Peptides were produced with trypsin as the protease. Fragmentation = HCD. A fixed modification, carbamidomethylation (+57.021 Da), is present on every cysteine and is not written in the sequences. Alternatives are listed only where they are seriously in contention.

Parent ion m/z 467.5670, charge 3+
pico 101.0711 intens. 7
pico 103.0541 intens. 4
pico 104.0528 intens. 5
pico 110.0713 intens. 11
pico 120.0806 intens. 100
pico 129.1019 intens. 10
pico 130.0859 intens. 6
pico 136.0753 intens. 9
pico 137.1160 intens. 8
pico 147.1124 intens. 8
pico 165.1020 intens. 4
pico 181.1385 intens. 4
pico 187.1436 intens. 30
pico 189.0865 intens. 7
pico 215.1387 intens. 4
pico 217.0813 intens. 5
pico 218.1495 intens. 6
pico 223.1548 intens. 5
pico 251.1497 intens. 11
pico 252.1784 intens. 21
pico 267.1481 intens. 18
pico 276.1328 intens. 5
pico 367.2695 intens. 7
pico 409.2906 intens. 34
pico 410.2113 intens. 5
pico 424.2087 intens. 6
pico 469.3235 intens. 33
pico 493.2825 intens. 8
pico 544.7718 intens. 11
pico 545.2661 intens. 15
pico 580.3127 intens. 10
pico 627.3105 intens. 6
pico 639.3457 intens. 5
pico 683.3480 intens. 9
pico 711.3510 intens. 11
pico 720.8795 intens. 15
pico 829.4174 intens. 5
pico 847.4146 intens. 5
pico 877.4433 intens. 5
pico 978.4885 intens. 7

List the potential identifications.
1. FFQTCEKELAK (0.99)

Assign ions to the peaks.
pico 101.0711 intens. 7 Imm-Q
pico 103.0541 intens. 4 ?
pico 104.0528 intens. 5 ?
pico 110.0713 intens. 11 ?
pico 120.0806 intens. 100 Imm-F
pico 129.1019 intens. 10 y1-H2O
pico 130.0859 intens. 6 y1-NH3
pico 136.0753 intens. 9 ?
pico 137.1160 intens. 8 ?
pico 147.1124 intens. 8 y1
pico 165.1020 intens. 4 ?
pico 181.1385 intens. 4 ?
pico 187.1436 intens. 30 ?
pico 189.0865 intens. 7 ?
pico 215.1387 intens. 4 ?
pico 217.0813 intens. 5 ?
pico 218.1495 intens. 6 y2
pico 223.1548 intens. 5 ?
pico 251.1497 intens. 11 ?
pico 252.1784 intens. 21 ?
pico 267.1481 intens. 18 a2
pico 276.1328 intens. 5 ?
pico 367.2695 intens. 7 ?
pico 409.2906 intens. 34 ?
pico 410.2113 intens. 5 ?
pico 424.2087 intens. 6 ?
pico 469.3235 intens. 33 ?
pico 493.2825 intens. 8 ?
pico 544.7718 intens. 11 y9-H2O²⁺
pico 545.2661 intens. 15 y9-NH3²⁺
pico 580.3127 intens. 10 ?
pico 627.3105 intens. 6 y10²⁺
pico 639.3457 intens. 5 ?
pico 683.3480 intens. 9 ?
pico 711.3510 intens. 11 ?
pico 720.8795 intens. 15 ?
pico 829.4174 intens. 5 ?
pico 847.4146 intens. 5 ?
pico 877.4433 intens. 5 y7
pico 978.4885 intens. 7 y8

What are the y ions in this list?
y1, y2, y7, y8 and y10.

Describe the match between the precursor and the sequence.
Theoretical m/z 467.5675; mass error -1.0 ppm.

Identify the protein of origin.
Solute carrier family 53 member 1 (XPR1, Q9UBH6), residues 58 to 68.